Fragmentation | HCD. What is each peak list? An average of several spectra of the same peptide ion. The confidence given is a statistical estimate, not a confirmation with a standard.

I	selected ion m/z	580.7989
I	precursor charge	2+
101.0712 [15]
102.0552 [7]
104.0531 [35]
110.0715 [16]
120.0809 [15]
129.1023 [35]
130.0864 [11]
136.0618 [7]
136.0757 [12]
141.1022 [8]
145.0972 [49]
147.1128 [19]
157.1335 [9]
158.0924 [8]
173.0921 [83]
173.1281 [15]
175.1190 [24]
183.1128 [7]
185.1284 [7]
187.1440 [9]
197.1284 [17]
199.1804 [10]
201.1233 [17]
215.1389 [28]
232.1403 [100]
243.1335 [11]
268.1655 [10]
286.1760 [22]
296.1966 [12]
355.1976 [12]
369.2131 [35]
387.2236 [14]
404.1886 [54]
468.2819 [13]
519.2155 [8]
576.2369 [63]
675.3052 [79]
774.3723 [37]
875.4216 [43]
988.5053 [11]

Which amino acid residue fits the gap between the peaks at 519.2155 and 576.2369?
The difference is 57.0214, which corresponds to glycine (G), residue mass 57.0215.

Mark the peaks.
a2 145.10, AL-CO internal 157.13, y1-NH3 158.09, b2 173.09, TV-CO internal 173.13, y1 175.12, TV-H2O internal 183.11, AL internal 185.13, LT-CO internal 187.14, LT-H2O internal 197.13, TV internal 201.12, LT internal 215.14, y2 232.14, b3-H2O 268.17, b3 286.18, b4-H2O 369.21, b4 387.22, y4 404.19, b5-H2O 468.28, y5 519.22, y6 576.24, y7 675.31, y8 774.37, y9 875.42, y10 988.51

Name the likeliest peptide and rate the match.
TALTVVGDGN(+0.98)GR
Assignment confidence: 0.99

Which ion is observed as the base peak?
The signal at m/z 232.1403 is annotated y2: the last 2 residues (GR), charge 1+.